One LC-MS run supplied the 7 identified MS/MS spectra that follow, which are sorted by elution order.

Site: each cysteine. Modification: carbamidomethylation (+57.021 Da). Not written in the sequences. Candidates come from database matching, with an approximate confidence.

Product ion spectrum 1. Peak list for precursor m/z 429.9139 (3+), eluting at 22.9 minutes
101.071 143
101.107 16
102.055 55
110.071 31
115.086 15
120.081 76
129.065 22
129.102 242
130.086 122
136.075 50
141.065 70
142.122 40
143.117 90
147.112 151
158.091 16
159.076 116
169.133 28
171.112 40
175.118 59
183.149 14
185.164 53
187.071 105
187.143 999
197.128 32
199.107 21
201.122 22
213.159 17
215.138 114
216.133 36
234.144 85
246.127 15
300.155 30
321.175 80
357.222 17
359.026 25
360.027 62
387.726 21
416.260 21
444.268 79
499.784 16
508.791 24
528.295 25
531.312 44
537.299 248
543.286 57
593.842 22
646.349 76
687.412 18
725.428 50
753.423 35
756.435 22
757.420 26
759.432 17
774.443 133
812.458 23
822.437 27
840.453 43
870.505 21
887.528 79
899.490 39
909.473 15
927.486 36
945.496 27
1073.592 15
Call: TLGEISRPISSK (confidence 0.99)
PTMs: none
Error: +0.4 ppm
Bonds covered: 10 of 11
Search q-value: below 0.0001
Species: Phaeodactylum tricornutum
Fragment ions:
a_2+	187.143
y_10++	537.299
y_1-H2O+	129.102
y_1+	147.112
y_7+	774.443
y_1-NH3+	130.086
int(GE-CO)	159.076
b_2+	215.138
int(GE)	187.071
int(LG-CO)	143.117
y_2+	234.144
y_3+	321.175
y_8+	887.528
y_8++	444.268
Imm-E	102.055
y_5+	531.312
int(LG)	171.112
y_2-H2O+	216.133
b_2-H2O+	197.128
int(LGE)	300.155
b_7+	757.420
y_10-H2O++	528.295
y_9++	508.791
y_11++	593.842
int(IS)	201.122
y_7-H2O+	756.435
y_8-NH3+	870.505
y_7++	387.726
y_6+	687.412
int(ISR)	357.222
y_9-H2O++	499.784
Imm-K	101.107
y_10+	1073.592

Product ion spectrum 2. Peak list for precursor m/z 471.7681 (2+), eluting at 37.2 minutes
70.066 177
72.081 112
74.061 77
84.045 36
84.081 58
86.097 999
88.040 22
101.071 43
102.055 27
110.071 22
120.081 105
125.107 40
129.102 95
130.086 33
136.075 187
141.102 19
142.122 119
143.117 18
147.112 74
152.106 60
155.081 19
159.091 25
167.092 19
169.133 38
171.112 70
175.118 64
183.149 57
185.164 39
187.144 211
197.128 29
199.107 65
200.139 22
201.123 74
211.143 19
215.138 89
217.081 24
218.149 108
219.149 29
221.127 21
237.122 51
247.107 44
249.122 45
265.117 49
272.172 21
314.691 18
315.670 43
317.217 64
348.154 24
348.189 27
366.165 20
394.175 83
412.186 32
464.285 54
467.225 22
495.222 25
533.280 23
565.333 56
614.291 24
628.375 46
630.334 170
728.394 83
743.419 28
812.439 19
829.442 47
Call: LTYTFVAK (confidence 0.99)
PTMs: none
Error: -0.6 ppm
Bonds covered: 7 of 7
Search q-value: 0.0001
Species: Phaeodactylum tricornutum
Fragment ions:
Imm-L/I	86.097
a_2+	187.144
Imm-Y	136.075
Imm-V	72.081
y_2+	218.149
Imm-F	120.081
y_1-H2O+	129.102
b_2+	215.138
int(YTF-H2O)	394.175
y_6+	728.394
Imm-T	74.061
y_1+	147.112
y_2-NH3+	201.123
int(VA)	171.112
y_3+	317.217
Imm-K-NH3	84.081
y_5+	565.333
y_4+	464.285
int(TY-CO)	237.122
int(TY)	265.117
y_7+	829.442
int(TF)	249.122
int(TY-H2O)	247.107
y_1-NH3+	130.086
int(YTF)	412.186
b_2-H2O+	197.128
int(TFV)	348.189
int(TYT-H2O)	348.154
y_2-H2O+	200.139
int(TF-CO)	221.127
int(TYT)	366.165
int(VA-CO)	143.117

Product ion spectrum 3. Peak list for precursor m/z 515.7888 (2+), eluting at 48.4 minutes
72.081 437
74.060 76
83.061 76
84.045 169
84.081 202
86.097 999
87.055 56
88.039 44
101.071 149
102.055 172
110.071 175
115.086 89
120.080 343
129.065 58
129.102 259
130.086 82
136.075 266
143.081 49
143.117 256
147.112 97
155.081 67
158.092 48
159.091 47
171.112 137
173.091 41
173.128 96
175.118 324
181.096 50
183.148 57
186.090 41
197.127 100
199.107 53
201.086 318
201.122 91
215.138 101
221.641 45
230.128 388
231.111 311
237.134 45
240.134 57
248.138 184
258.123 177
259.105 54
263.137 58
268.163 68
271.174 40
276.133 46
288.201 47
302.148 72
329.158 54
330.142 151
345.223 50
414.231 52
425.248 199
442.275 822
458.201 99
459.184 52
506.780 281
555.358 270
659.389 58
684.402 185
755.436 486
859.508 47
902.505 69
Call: QFAEIPGLR (confidence 0.99)
PTMs: none
Error: +2.2 ppm
Bonds covered: 8 of 8
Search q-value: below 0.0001
Fragment ions:
Imm-L/I	86.097
y_4+	442.275
y_7+	755.436
Imm-F	120.080
y_1+	175.118
int(AE)	201.086
precursor-H2O++	506.780
y_5+	555.358
int(GL-CO)	143.117
y_4-NH3+	425.248
y_6+	684.402
a_2+	248.138
b_2-H2O+	258.123
Imm-E	102.055
Imm-E-H2O	84.045
b_3-NH3+	330.142
a_1+	101.071
int(GL)	171.112
b_4-H2O+	458.201
y_8+	902.505
int(IPG)	268.163
int(PG)	155.081
b_2-NH3+	259.105
b_3-H2O+	329.158
b_4-NH3+	459.184
y_3+	345.223
y_1-NH3+	158.092
y_2+	288.201
b_2+	276.133
y_4++	221.641
int(AE-CO)	173.091
y_2-NH3+	271.174

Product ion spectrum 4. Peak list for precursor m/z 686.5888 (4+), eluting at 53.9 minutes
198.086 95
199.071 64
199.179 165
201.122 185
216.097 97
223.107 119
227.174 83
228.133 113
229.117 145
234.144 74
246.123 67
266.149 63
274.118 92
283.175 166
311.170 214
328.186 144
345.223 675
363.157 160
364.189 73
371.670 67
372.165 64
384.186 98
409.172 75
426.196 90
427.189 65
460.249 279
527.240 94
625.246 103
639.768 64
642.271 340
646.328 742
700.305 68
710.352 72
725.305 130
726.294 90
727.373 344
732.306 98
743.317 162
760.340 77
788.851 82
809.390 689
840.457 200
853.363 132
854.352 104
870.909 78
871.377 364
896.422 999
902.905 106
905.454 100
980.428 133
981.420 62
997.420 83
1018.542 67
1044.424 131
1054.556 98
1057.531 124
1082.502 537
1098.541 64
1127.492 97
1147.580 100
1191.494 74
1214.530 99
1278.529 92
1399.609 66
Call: NTKPSAQLVDLINASFGSM(+15.99)DEM(+15.99)KSK (confidence 0.90)
PTMs: oxidation on M19 and oxidation on M22
Error: +2.1 ppm
Bonds covered: 11 of 24
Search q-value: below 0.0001
Species: Phaeodactylum tricornutum
Fragment ions:
b_7+	727.373
b_8+	840.457
y_9-CH4SO+	980.428
y_9+	1044.424
y_16++	902.905
y_11-CH4SO+	1214.530
b_10+	1054.556
y_13++	732.306
b_2+	216.097
y_10-CH4SO+	1127.492
b_2-H2O+	198.086
y_11+	1278.529
y_14++	788.851
y_16-CH4SO++	870.909
y_10+	1191.494
y_2+	234.144
b_7++	364.189
b_7-NH3+	710.352
y_13-CH4SO++	700.305
y_13-CH4SO+	1399.609
b_2-NH3+	199.071
y_11++	639.768

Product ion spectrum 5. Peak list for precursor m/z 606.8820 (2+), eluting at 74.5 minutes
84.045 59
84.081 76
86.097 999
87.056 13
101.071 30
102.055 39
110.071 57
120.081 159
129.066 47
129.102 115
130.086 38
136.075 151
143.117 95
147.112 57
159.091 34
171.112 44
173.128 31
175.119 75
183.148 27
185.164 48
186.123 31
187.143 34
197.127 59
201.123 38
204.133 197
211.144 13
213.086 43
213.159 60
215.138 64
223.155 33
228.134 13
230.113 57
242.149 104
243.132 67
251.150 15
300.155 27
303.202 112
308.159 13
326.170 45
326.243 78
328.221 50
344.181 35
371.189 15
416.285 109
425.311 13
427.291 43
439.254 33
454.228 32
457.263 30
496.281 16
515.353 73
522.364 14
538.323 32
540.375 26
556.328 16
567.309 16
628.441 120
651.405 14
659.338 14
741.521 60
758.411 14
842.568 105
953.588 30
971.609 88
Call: AGLETILVLVGK (confidence 0.99)
PTMs: none
Error: +0.4 ppm
Bonds covered: 10 of 11
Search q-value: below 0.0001
Species: Phaeodactylum tricornutum
Fragment ions:
Imm-L/I	86.097
y_2+	204.133
y_6+	628.441
y_1-H2O+	129.102
y_3+	303.202
y_4+	416.285
y_8+	842.568
b_3+	242.149
int(GL-CO)	143.117
y_9+	971.609
int(ILV)	326.243
Imm-K-NH3	84.081
y_5+	515.353
int(LE)	243.132
int(TI)	215.138
int(LV)	213.159
y_7+	741.521
Imm-E-H2O	84.045
int(TI-H2O)	197.127
y_1+	147.112
int(TIL)	328.221
int(LV-CO)	185.164
b_2+	129.066
int(LET-H2O)	326.170
int(GL)	171.112
int(TILV)	427.291
Imm-E	102.055
y_1-NH3+	130.086
int(LET)	344.181
int(TI-CO)	187.143
b_5-H2O+	454.228
y_2-H2O+	186.123
int(LETI)	457.263
a_2+	101.071
int(GLE)	300.155
b_6-H2O+	567.309
b_4+	371.189
int(LVLV)	425.311

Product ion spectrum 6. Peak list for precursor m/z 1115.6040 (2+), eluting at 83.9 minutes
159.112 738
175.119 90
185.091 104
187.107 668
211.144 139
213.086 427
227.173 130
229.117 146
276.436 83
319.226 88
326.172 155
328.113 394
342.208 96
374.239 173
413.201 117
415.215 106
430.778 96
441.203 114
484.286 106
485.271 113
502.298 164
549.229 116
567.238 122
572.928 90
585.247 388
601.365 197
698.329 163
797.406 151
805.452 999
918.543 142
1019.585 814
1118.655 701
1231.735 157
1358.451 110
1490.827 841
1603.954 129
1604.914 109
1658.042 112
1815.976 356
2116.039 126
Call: SVIDPDLGSDIVTLGFVQNLK (confidence 0.99)
PTMs: none
Error: +1.9 ppm
Bonds covered: 12 of 20
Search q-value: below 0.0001
Species: Phaeodactylum tricornutum
Fragment ions:
y_7+	805.452
y_14+	1490.827
y_9+	1019.585
a_2+	159.112
y_10+	1118.655
b_2+	187.107
int(DP)	213.086
int(DPD)	328.113
int(PDLGSD)	585.247
y_17+	1815.976
y_5+	601.365
y_3+	374.239
y_4+	502.298
y_11+	1231.735
int(IDP)	326.172
b_8+	797.406
int(ID)	229.117
y_8+	918.543
y_4-NH3+	485.271
b_4+	415.215
y_4-H2O+	484.286
int(DP-CO)	185.091

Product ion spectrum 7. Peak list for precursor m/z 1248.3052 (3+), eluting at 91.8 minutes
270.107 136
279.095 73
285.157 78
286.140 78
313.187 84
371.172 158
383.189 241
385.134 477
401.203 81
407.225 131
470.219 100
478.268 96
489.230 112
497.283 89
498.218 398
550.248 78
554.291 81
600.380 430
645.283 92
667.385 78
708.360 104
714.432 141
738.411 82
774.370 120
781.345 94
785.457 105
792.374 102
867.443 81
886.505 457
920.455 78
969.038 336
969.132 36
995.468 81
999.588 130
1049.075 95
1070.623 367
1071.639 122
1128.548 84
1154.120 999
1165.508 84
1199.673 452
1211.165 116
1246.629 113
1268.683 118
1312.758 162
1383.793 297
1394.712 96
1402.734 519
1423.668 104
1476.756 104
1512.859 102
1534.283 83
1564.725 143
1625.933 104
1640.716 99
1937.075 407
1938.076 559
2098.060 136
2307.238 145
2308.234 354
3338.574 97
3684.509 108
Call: ELLSAYDFPGDDIPICPGSALQAIEAITANPTVKR (confidence 0.90)
PTMs: only the fixed ones
Error: +0.4 ppm
Bonds covered: 13 of 34
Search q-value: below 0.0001
Species: Phaeodactylum tricornutum
Fragment ions:
y_22++	1154.120
y_19+ M+1	1938.076
y_27++	1402.734
int(PGDD)	385.134
y_8+	886.505
y_11+	1199.673
y_5+	600.380
y_19+	1937.075
int(PGDDI)	498.218
y_10+	1070.623
y_22+ M+1	2308.234
y_19++	969.038
y_13+	1383.793
y_12+	1312.758
int(PIC)	371.172
y_22+	2307.238
y_6+	714.432
int(PGD)	270.107
y_9+	999.588
b_7-H2O+	774.370
y_7+	785.457
b_7+	792.374
int(ALQ)	313.187
int(PGSALQ)	554.291
int(YD)	279.095

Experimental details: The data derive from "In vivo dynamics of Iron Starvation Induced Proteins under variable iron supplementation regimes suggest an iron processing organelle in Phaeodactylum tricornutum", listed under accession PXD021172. The analysed material came from Phaeodactylum tricornutum. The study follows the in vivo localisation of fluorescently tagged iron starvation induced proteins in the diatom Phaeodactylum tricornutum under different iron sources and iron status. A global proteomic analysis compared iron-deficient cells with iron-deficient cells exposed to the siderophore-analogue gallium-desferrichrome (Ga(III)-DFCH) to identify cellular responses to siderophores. Sample details: material: cells. Digestion of the proteins employed trypsin. Acquisition instrument: Q Exactive Plus.